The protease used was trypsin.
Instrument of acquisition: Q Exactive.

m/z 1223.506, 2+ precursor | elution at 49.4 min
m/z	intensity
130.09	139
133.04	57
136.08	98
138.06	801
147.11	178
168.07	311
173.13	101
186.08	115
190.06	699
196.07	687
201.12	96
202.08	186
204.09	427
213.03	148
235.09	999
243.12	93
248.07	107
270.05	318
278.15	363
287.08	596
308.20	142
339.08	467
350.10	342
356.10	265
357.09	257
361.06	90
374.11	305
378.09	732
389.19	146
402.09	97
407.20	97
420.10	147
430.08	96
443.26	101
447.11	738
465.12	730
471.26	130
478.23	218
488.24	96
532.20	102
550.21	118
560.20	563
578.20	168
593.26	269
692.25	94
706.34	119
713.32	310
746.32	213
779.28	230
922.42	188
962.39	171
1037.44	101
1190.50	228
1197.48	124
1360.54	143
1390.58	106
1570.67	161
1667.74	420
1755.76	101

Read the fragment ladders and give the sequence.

In neutral form, the 2+ precursor at m/z 1223.506 has a mass of 2444.997 Da.

y series, C-terminal residue first, counted from water plus a proton (19.018):
y1 147.11: +128.09 = K
y2 278.15: +131.04 = M
y3 407.20: +129.05 = E
y4 478.23: +71.03 = A
y5 593.26: +115.03 = D
y6 706.34: +113.08 = L/I
y8 922.42: +216.08 = possibly D + T, or E + S (order not shown)
y9 1037.44: +115.02 = D
y10 1197.48: +160.04 = C(+57.02)
y11 1360.54: +163.06 = Y
y13 1570.67: +210.13 = possibly L/I + P (order not shown)
y14 1667.74: +97.07 = P
Last y -> MH+ (whole peptide): 778.26 = an unassigned stretch

Take a proton (1.007) as the start and read the b series from the N-terminus:
b(n) 378.09: +377.08 = an unassigned stretch
b(n) 465.12: +87.03 = S
b(n) 578.20: +113.08 = L/I
b(n) 692.25: +114.05 = N
b(n) 779.28: +87.03 = S

Together the steps give [377.08 Da]SLNSP[210.13 Da]YC[Carbamidomethyl]D[216.08 Da]LDAEMK, with each open stretch written as its mass. Read L as L or I.

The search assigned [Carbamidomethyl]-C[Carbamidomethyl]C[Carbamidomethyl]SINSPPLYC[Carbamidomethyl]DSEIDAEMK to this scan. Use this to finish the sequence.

Gap 377.08 -> [Carbamidomethyl]-C[Carbamidomethyl]C[Carbamidomethyl] (377.083)
Gap 210.13 -> PL (210.137)
Gap 216.08 -> SE (216.075)
The peptide's calculated mass is 2444.996 Da.

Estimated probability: 90%
Assignments: {"130.09": "y1-NH3+", "133.04": "immonium C(cam)", "136.08": "immonium Y", "147.11": "y1+", "173.13": "int(SI-CO)", "190.06": "a1+", "201.12": "int(SI)", "202.08": "int(NS)", "248.07": "int(C[Carbamidomethyl]S)", "278.15": "y2+", "308.20": "int(PPL)", "350.10": "a2+", "378.09": "b2+", "389.19": "y3-H2O+", "407.20": "y3+", "447.11": "b3-H2O+", "465.12": "b3+", "471.26": "int(PPLY)", "478.23": "y4+", "550.21": "a4+", "560.20": "b4-H2O+", "578.20": "b4+", "593.26": "y5+", "692.25": "b5+", "706.34": "y6+", "746.32": "int(PPLYC[Carbamidomethyl]D)", "779.28": "b6+", "922.42": "y8+", "1037.44": "y9+", "1197.48": "y10+", "1360.54": "y11+", "1570.67": "y13+", "1667.74": "y14+"}